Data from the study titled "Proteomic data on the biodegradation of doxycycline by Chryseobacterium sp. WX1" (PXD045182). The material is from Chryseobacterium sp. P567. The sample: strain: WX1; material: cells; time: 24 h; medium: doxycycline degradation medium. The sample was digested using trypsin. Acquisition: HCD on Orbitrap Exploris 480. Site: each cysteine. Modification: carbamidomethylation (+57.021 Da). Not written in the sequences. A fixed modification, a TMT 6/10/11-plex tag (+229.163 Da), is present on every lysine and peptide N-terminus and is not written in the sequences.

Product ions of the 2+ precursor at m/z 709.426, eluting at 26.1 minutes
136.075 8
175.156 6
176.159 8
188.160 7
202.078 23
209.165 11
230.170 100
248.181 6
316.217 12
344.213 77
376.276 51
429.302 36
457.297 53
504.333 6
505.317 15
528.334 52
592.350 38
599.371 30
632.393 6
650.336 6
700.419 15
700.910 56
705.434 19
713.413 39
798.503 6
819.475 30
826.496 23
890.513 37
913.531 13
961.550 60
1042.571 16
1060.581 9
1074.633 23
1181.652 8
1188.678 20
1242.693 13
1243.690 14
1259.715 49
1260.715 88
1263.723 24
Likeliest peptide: NIAANLSEK, high, 99%
Modified residues: only the fixed ones
Calculated mass: 1416.8342 Da
Backbone bonds with an ion: 8 of 8
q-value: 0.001
Precursor neutral mass: 1416.837 Da
Order not fixed by the main ion series: none
Identified fragments: y1 +K = 376.276; y2 +E = 505.317; y3 +S = 592.350; y4 +L = 705.434; y5 +N = 819.475; y6 +A = 890.513; y7 +A = 961.550; y8 +I = 1074.633; b1 +N = 344.213; b2 +I = 457.297; b3 +A = 528.334; b4 +A = 599.371; b5 +N = 713.413; b6 +L = 826.496; b7 +S = 913.531; b8 +E = 1042.571; a1 = 316.217; a2 = 429.302; a6 = 798.503; p-H2O++ = 700.419; p-NH3++ = 700.910; whole tag = 230.170